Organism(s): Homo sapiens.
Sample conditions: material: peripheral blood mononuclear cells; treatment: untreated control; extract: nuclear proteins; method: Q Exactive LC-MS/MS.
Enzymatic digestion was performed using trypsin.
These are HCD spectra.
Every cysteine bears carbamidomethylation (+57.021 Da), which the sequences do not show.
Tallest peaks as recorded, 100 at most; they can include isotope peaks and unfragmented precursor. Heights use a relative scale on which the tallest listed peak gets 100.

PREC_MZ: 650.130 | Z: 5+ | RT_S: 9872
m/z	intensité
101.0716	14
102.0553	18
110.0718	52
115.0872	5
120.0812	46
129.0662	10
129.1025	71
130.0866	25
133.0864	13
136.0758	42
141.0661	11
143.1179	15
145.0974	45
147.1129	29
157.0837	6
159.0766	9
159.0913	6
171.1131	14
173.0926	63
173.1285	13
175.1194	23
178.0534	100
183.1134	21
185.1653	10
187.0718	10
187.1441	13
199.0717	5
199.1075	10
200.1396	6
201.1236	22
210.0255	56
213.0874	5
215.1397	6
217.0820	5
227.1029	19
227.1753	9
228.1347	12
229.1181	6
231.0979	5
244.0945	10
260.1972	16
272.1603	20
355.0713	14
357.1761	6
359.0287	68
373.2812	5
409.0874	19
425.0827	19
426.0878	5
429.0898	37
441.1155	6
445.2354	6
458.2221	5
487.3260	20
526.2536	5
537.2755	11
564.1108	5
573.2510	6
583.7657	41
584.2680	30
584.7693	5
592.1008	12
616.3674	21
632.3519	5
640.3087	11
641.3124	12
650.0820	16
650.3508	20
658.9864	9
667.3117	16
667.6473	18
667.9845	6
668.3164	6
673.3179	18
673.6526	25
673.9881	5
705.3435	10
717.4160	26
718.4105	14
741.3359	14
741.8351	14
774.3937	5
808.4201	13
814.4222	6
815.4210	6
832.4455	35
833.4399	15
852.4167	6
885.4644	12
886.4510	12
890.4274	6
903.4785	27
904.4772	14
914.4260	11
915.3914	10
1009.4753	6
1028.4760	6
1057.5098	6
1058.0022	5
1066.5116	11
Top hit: TAVIDHHNYDISDLGQ[+0.9840]HTLIVADTENLLK (fair, 70%); else TAVIDHHNYDISDLGQHTLIVADTENLLK isolated at M+1 (speculative, 30%)
A deamidated peptide is hard to tell from a heavier isotope of the unmodified one.
Species: Homo sapiens
Labelled peaks under the best match: 102.0553 imm(E); 110.0718 imm(H); 129.1025 y1-H2O; 130.0866 y1-NH3; 136.0758 imm(Y); 145.0974 a2; 147.1129 y1; 173.0926 b2; 187.1441 y3++; 260.1972 y2; 272.1603 b3; 357.1761 int(ENL); 373.2812 y3; 458.2221 int(TENL); 487.3260 y4; 526.2536 b9++; 583.7657 b10++; 584.2680 b10++ M+1; 584.7693 b10++ M+2; 616.3674 y5; 640.3087 b11++; 673.6526 b18+++; 673.9881 b18+++ M+1; 717.4160 y6; 741.3359 b13++; 741.8351 b13++ M+1; 774.3937 b7; 814.4222 y7-H2O; 815.4210 y7-NH3; 832.4455 y7; 885.4644 y8-H2O; 886.4510 y8-NH3; 903.4785 y8; 904.4772 y8 M+1; 1057.5098 b19-H2O++; 1058.0022 b19-H2O++ M+1; 1066.5116 b19++